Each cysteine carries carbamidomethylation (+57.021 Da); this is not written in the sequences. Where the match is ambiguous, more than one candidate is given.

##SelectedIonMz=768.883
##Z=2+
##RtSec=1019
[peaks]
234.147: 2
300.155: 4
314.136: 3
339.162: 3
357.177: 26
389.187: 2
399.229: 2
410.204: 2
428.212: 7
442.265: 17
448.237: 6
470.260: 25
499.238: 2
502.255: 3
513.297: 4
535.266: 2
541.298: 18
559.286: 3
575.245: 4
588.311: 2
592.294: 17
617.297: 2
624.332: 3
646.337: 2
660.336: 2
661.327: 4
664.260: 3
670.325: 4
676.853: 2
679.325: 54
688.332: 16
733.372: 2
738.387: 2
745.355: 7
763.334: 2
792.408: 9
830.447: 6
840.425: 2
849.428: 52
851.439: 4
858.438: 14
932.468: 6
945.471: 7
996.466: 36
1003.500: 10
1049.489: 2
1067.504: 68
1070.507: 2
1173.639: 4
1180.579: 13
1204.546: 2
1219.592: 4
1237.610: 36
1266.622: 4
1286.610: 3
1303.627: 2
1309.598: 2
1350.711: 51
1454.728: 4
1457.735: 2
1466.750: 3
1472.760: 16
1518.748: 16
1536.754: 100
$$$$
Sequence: ADIGIAM[Oxidation]GISGSDVSK
Conf.: high
PTMs: oxidation on M7; Elemental formula: C63H109N17O25S; Protein: Sodium/potassium-transporting ATPase subunit alpha-2 (Atp1a2, Q6PIE5); Neutral mass: 1535.751 Da
Marked peaks:
* 234.147 = y2
* 448.237 = y4
* 592.294 = y6
* 679.325 = y7
* 792.408 = y8
* 849.428 = y9
* 996.466 = y10
* 1067.504 = y11
* 1180.579 = y12
* 1237.610 = y13
* 300.155 = b3
* 357.177 = b4
* 470.260 = b5
* 541.298 = b6
* 688.332 = b7
* 745.355 = b8
* 858.438 = b9
* 945.471 = b10
* 1204.546 = b13
* 1303.627 = b14
* 932.468 = y10-CH4SO
* 1003.500 = y11-CH4SO
* 1049.489 = y11-H2O
* 1219.592 = y13-H2O
* 339.162 = b4-H2O
* 624.332 = b7-CH4SO
* 670.325 = b7-H2O
* 840.425 = b9-H2O
* 442.265 = a5
* 660.336 = a7
* 830.447 = a9
* 1536.754 = prec
* 389.187 = GIAM[Oxidation] internal

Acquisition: Biological source: Mus musculus. Experimental condition: extract: BONCAT-labelled protein enrichment (DBCO beads). The proteins were cleaved with trypsin. The instrument used was timsTOF Pro.